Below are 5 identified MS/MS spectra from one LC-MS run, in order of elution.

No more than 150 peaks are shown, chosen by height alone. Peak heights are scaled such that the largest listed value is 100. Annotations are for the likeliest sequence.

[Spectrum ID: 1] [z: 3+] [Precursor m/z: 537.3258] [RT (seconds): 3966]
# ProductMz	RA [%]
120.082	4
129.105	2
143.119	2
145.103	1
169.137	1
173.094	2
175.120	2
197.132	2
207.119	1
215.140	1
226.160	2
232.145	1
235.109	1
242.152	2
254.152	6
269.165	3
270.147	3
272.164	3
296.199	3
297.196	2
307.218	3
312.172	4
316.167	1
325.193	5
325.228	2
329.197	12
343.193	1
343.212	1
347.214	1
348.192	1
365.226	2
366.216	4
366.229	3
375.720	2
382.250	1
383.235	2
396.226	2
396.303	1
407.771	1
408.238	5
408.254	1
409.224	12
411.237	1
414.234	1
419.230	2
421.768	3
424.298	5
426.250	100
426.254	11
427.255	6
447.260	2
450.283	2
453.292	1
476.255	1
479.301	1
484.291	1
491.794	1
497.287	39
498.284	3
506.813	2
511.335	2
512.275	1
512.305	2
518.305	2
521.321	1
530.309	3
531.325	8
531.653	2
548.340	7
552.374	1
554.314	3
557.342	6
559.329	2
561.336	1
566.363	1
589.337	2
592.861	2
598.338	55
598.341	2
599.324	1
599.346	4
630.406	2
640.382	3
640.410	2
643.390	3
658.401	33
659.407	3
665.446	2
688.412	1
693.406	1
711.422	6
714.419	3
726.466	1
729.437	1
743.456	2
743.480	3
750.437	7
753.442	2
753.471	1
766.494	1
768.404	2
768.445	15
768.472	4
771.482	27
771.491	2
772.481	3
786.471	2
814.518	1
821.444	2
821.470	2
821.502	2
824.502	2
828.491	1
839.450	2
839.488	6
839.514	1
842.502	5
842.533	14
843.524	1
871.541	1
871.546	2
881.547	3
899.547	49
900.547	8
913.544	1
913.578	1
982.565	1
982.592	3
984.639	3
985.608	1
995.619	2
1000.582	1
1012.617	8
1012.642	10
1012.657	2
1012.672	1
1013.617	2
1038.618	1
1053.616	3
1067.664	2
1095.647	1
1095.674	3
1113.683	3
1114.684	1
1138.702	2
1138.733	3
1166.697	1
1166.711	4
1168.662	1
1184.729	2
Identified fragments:
426.250 → y4
598.338 → y6
899.547 → b9
497.287 → y5
658.401 → b6
771.482 → b7
768.445 → y8
842.533 → b8
409.224 → y4-NH3
329.197 → y3
531.325 → parent-H2O+++
900.547 → b9 isotope
1012.617 → b10
548.340 → b11-H2O++
750.437 → y8-H2O
557.342 → b11++
254.152 → internal-GLT-H2O
711.422 → y7
839.488 → y9
427.255 → y4 isotope
424.298 → b4
408.238 → y4-H2O
1166.711 → b12-H2O
599.346 → y6 isotope
312.172 → y3-NH3
120.082 → immonium F
1095.674 → b11-H2O
643.390 → internal-PVVSFI
296.199 → internal-PVV
659.407 → b6 isotope
270.147 → internal-TAP
984.639 → a10
307.218 → b3-H2O
881.547 → b9-H2O
1113.683 → b11
272.164 → internal-GLT
421.768 → b8++
640.382 → b6-H2O
772.481 → b7 isotope
197.132 → internal-PV
871.546 → a9
821.470 → y9-H2O
824.502 → b8-H2O
226.160 → b2
325.228 → b3
375.720 → y8-H2O++
531.653 → parent-NH3+++
450.283 → b9++
630.406 → a6
511.335 → b5
383.235 → internal-PVVS
995.619 → b10-NH3
419.230 → internal-SFIA
592.861 → b12++
173.094 → internal-TA
175.120 → y1
1184.729 → b12
242.152 → internal-IAG
506.813 → b10++
235.109 → internal-SF
215.140 → internal-LT
693.406 → y7-H2O
411.237 → y9-H2O++
347.214 → y7-H2O++
753.471 → b7-H2O
232.145 → y2
1114.684 → b11 isotope
169.137 → internal-PV-CO
396.303 → a4
1168.662 → y12-H2O
Candidates:
* KPVVSFIAGLTAPPGR, 99%

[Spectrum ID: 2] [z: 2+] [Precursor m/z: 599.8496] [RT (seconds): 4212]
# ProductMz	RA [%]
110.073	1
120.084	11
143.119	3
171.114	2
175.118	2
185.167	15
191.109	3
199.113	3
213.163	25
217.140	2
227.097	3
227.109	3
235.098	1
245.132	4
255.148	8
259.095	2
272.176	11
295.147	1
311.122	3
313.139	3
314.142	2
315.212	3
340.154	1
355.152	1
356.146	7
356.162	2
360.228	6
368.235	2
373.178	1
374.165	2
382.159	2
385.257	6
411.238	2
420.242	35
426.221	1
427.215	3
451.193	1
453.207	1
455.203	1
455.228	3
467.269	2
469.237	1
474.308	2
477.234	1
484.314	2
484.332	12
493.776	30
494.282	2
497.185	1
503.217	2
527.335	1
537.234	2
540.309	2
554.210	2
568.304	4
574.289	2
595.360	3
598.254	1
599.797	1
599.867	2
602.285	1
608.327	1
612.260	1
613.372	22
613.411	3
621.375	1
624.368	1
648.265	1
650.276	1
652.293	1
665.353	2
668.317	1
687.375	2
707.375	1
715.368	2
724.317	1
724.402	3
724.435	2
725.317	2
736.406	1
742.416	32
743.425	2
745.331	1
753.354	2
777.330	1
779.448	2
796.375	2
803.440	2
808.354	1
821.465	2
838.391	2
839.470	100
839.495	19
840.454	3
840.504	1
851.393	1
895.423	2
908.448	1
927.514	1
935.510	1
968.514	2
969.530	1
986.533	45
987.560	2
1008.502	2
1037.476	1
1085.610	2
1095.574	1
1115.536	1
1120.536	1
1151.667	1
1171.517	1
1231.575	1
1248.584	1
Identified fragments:
839.470 → y7
986.533 → y8
420.242 → y7++
742.416 → y6
493.776 → y8++
213.163 → b2
613.372 → y5
185.167 → a2
484.332 → y4
272.176 → y2
120.084 → immonium F
255.148 → y2-NH3
356.146 → internal-PEE
360.228 → b3
385.257 → y3
245.132 → internal-FP
568.304 → b5-H2O
595.360 → y5-H2O
724.402 → y6-H2O
411.238 → y7-H2O++
503.217 → internal-FPEE
1085.610 → y9
175.118 → y1
968.514 → y8-H2O
743.425 → y6 isotope
368.235 → y3-NH3
687.375 → a6
715.368 → b6
821.465 → y7-H2O
494.282 → y8++ isotope
665.353 → internal-PEEVLP
259.095 → internal-EE
927.514 → b8
969.530 → y8-NH3
Candidates:
* LVFPEEVLPR, 99%

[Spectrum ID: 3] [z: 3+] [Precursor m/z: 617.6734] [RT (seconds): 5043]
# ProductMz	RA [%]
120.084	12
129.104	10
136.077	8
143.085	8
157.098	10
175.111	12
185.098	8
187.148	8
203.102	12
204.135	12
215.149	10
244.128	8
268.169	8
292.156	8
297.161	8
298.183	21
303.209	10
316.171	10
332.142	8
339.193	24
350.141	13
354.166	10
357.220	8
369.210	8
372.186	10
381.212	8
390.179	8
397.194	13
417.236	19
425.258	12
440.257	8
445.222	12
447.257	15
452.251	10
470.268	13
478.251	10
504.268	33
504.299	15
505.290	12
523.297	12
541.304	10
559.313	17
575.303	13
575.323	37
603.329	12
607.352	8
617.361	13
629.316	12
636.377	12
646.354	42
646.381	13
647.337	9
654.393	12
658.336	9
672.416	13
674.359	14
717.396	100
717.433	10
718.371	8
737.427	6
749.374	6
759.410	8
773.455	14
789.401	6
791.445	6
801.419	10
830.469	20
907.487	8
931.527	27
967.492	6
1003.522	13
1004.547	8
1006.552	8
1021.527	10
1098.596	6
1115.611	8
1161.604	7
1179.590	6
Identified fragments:
717.396 → y9
646.354 → y8
575.323 → y7
504.268 → y6
931.527 → y11
298.183 → b3-H2O
830.469 → y10
417.236 → b4
559.313 → b6
447.257 → y5
773.455 → b8
350.141 → internal-TM[Oxidation]T
470.268 → b5-H2O
1003.522 → b10-H2O
203.102 → b2
654.393 → b7-H2O
175.111 → a2
204.135 → y2
629.316 → y8-NH3
541.304 → b6-H2O
129.104 → y1-H2O
157.098 → internal-VG
303.209 → y3
1021.527 → b10
244.128 → y6-NH3++
759.410 → y17-H2O++
1115.611 → y13-CH4SO
1161.604 → y13-H2O
1179.590 → y13
Candidates:
* TTLTAAITM[Oxidation]TLAAAGGSVGK, 99%

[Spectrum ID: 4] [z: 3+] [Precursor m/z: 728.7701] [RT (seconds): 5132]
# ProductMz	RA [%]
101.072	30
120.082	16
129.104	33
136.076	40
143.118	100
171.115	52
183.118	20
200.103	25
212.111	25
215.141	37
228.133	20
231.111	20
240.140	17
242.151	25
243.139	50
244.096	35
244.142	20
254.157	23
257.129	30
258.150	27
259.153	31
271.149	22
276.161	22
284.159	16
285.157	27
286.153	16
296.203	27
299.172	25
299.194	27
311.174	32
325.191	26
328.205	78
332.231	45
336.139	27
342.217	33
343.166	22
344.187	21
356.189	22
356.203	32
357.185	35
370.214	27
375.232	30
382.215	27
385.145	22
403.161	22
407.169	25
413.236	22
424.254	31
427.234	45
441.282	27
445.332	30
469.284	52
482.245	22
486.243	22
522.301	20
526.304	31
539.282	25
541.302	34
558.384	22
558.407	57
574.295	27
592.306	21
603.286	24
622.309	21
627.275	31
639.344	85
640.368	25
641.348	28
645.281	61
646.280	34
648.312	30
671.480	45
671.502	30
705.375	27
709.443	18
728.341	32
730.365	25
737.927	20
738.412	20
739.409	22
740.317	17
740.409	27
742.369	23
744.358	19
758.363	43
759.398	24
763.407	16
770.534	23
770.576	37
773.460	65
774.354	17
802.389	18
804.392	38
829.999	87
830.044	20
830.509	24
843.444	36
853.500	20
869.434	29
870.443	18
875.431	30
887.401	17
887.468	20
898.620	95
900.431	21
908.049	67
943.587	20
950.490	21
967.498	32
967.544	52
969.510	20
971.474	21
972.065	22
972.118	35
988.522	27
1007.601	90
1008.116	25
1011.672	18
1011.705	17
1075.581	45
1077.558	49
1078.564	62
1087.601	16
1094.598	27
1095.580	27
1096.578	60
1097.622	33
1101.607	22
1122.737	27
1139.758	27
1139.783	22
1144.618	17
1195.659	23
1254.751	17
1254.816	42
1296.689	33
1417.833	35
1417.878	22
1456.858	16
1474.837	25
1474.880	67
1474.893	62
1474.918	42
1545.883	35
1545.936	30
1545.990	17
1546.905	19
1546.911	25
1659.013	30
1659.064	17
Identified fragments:
143.118 → a2
898.620 → y8
1007.601 → y20++
829.999 → y15++
1474.880 → y13
908.049 → y17++
773.460 → y14++
558.407 → y5
171.115 → b2
469.284 → internal-QLQV
332.231 → y3
427.234 → b6
671.480 → y6
136.076 → immonium Y
1417.833 → y12
1545.883 → y14
342.217 → a5
129.104 → y1-H2O
526.304 → b7
101.072 → immonium Q
257.129 → internal-AGAG
1659.013 → y15
285.157 → internal-GAGV
370.214 → b5
1139.758 → y10
1122.737 → y10-NH3
242.151 → b3
200.103 → internal-AGA
299.172 → b4
972.065 → y19++
943.587 → y18++
709.443 → y12++
1011.705 → y9
1456.858 → y13-H2O
Candidates:
* AVAGAGVLAGYDQLQVILLGKK, 99%

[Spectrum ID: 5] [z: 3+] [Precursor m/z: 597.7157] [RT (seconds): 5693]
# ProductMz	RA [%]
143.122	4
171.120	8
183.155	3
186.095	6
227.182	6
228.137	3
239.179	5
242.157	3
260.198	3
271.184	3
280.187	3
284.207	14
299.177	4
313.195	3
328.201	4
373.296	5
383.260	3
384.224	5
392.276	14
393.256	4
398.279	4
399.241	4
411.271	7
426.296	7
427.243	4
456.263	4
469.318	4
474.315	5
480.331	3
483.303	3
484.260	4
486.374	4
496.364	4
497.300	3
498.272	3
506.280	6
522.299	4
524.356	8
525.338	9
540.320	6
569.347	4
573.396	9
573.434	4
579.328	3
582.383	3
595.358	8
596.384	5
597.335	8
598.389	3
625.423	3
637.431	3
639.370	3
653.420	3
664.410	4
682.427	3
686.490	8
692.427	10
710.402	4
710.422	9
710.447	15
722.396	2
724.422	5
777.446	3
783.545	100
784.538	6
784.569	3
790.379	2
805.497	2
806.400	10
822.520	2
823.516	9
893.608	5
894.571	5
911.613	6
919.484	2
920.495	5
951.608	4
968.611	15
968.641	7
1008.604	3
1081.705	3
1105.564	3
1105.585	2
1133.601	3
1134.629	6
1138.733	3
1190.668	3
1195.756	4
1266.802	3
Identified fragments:
783.545 → y7
968.611 → y9
392.276 → y7++
692.427 → b9-H2O
573.396 → y5
525.338 → b6
823.516 → b10
710.422 → b9
686.490 → y6
911.613 → y8
893.608 → y8-H2O
894.571 → y8-NH3
299.177 → internal-IGQ
486.374 → y4
143.122 → a2
951.608 → y9-NH3
1195.756 → y12
1081.705 → y10
228.137 → internal-GGI
383.260 → y7-H2O++
1138.733 → y11
260.198 → y2
1008.604 → b12
1266.802 → y13
805.497 → b10-H2O
Candidates:
* VALLGAAGGIGQPLSLLLK, 99%

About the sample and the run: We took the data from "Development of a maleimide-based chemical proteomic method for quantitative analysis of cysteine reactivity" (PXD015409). The sample originates from Chlamydomonas reinhardtii. The study develops a chemical proteomic method that uses the thiol-specific probe N-propargylmaleimide to label reactive cysteines and quantify site-specific cysteine reactivity. The material is wild-type Chlamydomonas reinhardtii cells grown to mid-log phase. Cells lysed and labelled with N-propargylmaleimide, click-conjugated to DADPS biotin-azide, streptavidin enriched, on-resin trypsin digestion, acid-cleaved elution, SPE desalted; nanoACQUITY UPLC with TripleTOF 5600 analysis. Experimental condition: strain: CC-2895 6145c mt-; genotype: wild type; material: cells; medium: Tris-acetate-phosphate (TAP); time: mid-log phase; treatment: N-propargylmaleimide labelling. Protease: trypsin. What were the spectra measured on? TripleTOF 5600.